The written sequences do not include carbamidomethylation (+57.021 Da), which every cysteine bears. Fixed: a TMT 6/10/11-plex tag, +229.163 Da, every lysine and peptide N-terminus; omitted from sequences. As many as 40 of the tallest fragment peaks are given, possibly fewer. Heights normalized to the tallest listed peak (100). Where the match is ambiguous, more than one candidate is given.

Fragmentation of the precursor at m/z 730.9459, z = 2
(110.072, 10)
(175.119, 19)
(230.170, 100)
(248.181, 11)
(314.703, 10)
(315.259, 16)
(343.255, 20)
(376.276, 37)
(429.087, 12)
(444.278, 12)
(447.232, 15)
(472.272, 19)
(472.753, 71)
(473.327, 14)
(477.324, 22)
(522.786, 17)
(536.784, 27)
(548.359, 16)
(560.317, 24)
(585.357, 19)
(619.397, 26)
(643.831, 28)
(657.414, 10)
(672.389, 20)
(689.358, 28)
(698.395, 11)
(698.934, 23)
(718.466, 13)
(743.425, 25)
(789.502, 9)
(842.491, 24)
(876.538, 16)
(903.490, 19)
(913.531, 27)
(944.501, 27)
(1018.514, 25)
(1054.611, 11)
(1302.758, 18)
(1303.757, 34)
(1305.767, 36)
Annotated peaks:
230.170 tag ion
376.276 y1
913.531 b9
619.397 y4
743.425 b7
842.491 b8
477.324 y2
672.389 b6
472.272 b4
585.357 b5
876.538 y7
548.359 y3
718.466 y5
444.278 a4
789.502 y6
Best hit: GGGALSAVAATK [99%]
Theoretical neutral mass: 1459.8764 Da | Matched intensity: 42% | Cleavages seen: 8 of 11 | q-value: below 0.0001 | Observed mass: 1459.877 Da

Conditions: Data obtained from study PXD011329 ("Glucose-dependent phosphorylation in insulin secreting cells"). Sample organism: Rattus norvegicus. Sample details: strain: INS-1E; material: cell lysate; medium: Krebs-Ringer bicarbonate HEPES buffer; multiplexed conditions: high glucose 16.7 mM and low glucose 2.5 mM at 5, 30 and 60 min. Cleaved with trypsin. Instrument for these spectra: LTQ Orbitrap Elite.